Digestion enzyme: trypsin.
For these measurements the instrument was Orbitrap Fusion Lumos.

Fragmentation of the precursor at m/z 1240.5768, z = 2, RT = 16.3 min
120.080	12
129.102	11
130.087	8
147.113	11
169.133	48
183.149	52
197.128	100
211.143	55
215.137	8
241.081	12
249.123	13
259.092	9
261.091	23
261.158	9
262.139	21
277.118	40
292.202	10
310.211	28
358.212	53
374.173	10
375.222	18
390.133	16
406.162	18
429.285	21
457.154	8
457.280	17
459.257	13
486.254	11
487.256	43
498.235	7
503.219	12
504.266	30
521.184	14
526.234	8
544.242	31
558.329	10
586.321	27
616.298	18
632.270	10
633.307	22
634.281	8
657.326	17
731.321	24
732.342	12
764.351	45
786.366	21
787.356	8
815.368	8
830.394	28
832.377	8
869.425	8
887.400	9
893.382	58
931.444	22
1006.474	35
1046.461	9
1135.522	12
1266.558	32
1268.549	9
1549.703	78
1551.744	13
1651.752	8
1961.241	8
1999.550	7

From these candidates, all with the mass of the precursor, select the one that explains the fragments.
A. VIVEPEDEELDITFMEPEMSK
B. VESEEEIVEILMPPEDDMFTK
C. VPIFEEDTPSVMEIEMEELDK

(C)

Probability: 0.99
Assigned peaks:
m/z 120.08: immonium F
m/z 129.10: y1-H2O
m/z 130.09: y1-NH3
m/z 147.11: y1
m/z 169.13: a2
m/z 183.15: int(PI-CO)
m/z 197.13: b2
m/z 211.14: int(PI)
m/z 241.08: int(EE-H2O)
m/z 249.12: int(FE-CO)
m/z 259.09: int(EE)
m/z 261.09: int(ME)
m/z 261.16: int(IF)
m/z 262.14: y2
m/z 277.12: int(FE)
m/z 292.20: b3-H2O
m/z 310.21: b3
m/z 358.21: int(PIF)
m/z 374.17: int(MEI)
m/z 375.22: y3
m/z 390.13: int(EME)
m/z 406.16: int(FEE)
m/z 429.29: a4
m/z 457.28: b4
m/z 486.25: y4-H2O
m/z 487.26: int(PIFE)
m/z 503.22: int(MEIE)
m/z 504.27: y4
m/z 521.18: int(FEED)
m/z 544.24: int(PSVME)
m/z 558.33: a5
m/z 586.32: b5
m/z 616.30: int(PIFEE)
m/z 633.31: y5
m/z 657.33: int(PSVMEI)
m/z 731.32: int(PIFEED)
m/z 764.35: y6
m/z 830.39: b7
m/z 893.38: y7
m/z 931.44: b8
m/z 1006.47: y8
m/z 1135.52: y9
m/z 1266.56: y10
m/z 1549.70: y13